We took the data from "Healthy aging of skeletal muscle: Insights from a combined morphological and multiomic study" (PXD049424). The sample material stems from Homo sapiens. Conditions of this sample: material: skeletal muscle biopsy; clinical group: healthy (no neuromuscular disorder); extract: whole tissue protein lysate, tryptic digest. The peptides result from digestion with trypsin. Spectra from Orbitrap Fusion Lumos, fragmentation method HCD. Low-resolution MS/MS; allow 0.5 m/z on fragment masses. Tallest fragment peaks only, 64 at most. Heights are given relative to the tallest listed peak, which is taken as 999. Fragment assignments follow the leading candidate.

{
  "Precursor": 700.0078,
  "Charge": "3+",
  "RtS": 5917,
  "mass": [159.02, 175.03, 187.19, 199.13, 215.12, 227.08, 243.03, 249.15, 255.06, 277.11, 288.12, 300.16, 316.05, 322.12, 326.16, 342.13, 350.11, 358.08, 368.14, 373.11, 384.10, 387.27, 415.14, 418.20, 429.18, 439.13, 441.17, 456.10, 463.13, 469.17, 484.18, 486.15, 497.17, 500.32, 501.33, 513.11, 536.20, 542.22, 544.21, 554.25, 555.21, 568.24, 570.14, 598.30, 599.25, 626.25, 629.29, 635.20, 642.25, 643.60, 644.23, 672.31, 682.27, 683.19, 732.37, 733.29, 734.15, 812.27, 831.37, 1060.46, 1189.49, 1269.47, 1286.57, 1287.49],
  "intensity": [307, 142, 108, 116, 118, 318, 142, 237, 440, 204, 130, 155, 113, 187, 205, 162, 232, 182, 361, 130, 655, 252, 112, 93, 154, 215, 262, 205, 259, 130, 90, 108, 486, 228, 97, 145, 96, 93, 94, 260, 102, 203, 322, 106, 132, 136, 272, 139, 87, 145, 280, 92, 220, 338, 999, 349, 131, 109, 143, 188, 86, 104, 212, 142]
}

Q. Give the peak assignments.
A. immonium W = 159.02, y1 = 175.03, a2 = 249.15, b2 = 277.11, y2 = 288.12, y3 = 387.27, b3 = 463.13, y4 = 500.32, y4 isotope = 501.33, b8-H2O++ = 568.24, a4 = 598.30, b4 = 626.25, y5 = 629.29, y6 = 732.37, y6 isotope = 733.29, b5 = 812.27, y7 = 831.37, y9 = 1060.46, y10 = 1189.49, y11 = 1286.57, y11 isotope = 1287.49

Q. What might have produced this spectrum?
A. IYWYWPEDNVCELVIR (very high)

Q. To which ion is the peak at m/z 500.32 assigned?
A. Ion: y4. m/z: 500.32. Corresponds to the last 4 residues (LVIR), charge 1+.

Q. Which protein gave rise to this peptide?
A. Titin (TTN, Q8WZ42), residues 2124 to 2139.